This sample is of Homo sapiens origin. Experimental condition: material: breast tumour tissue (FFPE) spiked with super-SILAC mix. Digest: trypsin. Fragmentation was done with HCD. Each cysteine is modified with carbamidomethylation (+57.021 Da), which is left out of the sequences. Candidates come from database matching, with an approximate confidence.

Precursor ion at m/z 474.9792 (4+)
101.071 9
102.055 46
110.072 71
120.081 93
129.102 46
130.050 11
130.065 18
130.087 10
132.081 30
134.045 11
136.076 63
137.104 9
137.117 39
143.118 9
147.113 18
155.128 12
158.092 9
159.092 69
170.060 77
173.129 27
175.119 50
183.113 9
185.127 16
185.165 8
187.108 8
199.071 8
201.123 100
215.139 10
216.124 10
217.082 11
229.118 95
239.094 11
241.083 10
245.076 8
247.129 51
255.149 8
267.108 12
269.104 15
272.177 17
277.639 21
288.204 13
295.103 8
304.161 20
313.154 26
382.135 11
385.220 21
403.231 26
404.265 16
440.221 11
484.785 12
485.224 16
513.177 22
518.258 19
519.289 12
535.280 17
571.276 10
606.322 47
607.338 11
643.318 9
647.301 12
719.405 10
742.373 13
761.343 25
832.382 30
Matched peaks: [(110.072, "immonium H"), (159.092, "immonium W"), (175.119, "y1+"), (102.055, "immonium E"), (832.382, "y7+"), (403.231, "y3+"), (761.343, "y6+"), (385.220, "y3-H2O+"), (277.639, "b4-NH3++"), (304.161, "y2+"), (518.258, "y4+"), (272.177, "a2+"), (485.224, "y8++"), (647.301, "y5+"), (382.135, "internal-DEH"), (158.092, "y1-NH3+")]
Best candidate: WLRN(deam)IDEHANEDVER (0.95)
Elemental formula: C80H121N25O29; From protein: Ras-related protein Rab-10 (RAB10, P61026); Location: 103-117; Organism: Homo sapiens